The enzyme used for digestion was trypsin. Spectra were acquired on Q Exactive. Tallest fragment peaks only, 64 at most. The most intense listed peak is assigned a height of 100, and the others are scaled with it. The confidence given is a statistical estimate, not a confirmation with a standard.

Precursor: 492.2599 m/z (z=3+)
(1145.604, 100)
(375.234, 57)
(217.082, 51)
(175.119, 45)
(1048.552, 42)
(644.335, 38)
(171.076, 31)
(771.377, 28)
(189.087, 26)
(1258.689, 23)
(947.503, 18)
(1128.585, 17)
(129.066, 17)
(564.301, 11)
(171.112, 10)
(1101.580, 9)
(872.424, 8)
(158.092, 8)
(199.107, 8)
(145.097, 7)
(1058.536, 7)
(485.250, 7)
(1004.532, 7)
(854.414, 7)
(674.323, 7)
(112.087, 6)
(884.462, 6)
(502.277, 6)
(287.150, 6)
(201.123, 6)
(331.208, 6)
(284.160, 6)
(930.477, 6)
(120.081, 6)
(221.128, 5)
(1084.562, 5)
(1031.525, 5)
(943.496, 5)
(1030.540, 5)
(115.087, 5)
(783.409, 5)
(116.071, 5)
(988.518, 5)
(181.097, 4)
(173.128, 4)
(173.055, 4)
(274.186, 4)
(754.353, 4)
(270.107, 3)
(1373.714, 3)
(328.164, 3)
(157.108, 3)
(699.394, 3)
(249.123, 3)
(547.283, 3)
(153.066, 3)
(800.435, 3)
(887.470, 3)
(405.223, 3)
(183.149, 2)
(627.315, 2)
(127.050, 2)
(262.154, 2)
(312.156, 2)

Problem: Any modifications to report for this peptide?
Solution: No modifications to list.

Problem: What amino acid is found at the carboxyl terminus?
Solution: R, arginine.

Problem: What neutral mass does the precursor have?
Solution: The m/z less the proton mass (1.00728), all multiplied by 3, is 1473.758 Da.

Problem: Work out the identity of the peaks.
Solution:
y1 +R: 175.119
y2 +V: 274.186
y3 +T: 375.234
y5 +GD: 547.283
y6 +P: 644.335
y7 +R: 800.435
y8 +F: 947.503
y9 +T: 1048.552
y10 +P: 1145.604
y11 +L: 1258.689
y12 +D: 1373.714
b2 +TD: 217.082
y1-H2O: 157.108
y1-NH3: 158.092
y6-NH3: 627.315
y7-NH3: 783.409
y8-NH3: 930.477
y9-H2O: 1030.540
y9-NH3: 1031.525
y10-NH3: 1128.585
y10-H2O²⁺: 564.301
b3-H2O: 312.156
a2: 189.087
int PT-CO: 171.112
int GD: 173.055
int TV-CO: 173.128
int PT-H2O: 181.097
int PT: 199.107
int TV: 201.123
int TF-CO: 221.128
int TF: 249.123
int PGD: 270.107
int TFR: 405.223
int PTFR: 502.277
imm(R-NH3): 112.087
imm(F): 120.081

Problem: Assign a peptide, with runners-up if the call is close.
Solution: TDLPTFRPGDTVR
Assignment confidence: 99%

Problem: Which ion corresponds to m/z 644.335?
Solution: Ion y6 is the peak at m/z 644.335: the last 6 residues (PGDTVR), charge 1+.